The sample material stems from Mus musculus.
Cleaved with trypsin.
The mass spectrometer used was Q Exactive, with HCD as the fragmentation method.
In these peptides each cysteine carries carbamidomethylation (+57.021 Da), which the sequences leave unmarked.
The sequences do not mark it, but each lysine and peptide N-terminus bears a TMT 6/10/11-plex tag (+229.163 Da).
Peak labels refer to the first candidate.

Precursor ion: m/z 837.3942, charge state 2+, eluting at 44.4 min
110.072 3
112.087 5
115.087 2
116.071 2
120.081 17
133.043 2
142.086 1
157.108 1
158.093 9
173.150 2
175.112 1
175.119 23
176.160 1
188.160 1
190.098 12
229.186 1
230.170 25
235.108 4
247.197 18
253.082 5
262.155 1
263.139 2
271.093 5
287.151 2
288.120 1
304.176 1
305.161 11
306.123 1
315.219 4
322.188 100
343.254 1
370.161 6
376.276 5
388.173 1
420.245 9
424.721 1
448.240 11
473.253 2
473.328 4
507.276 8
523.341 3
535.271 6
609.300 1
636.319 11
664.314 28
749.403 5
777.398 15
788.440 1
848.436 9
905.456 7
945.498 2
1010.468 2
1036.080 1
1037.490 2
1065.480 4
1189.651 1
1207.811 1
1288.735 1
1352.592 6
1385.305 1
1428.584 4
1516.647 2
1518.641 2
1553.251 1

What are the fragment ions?
immonium R-NH3 (112.087); immonium F (120.081); immonium C(cam) (133.043); y1-H2O+ (157.108); y1-NH3+ (158.093); y1+ (175.119); cleaved tag (230.170); internal TAD (288.120); y2-H2O+ (304.176); y2-NH3+ (305.161); y2+ (322.188); a1+ (420.245); b1+ (448.240); a2+ (507.276); b2+ (535.271); y5+ (609.300); a3+ (636.319); b3+ (664.314); a4+ (749.403); b4+ (777.398); b5+ (848.436); b6+ (905.456); y9+ (1010.468); a7+ (1037.490); b7+ (1065.480); b10+ (1352.592)

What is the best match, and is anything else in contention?
#1 W(diox)SELAGCTADFR, fairly high, 90%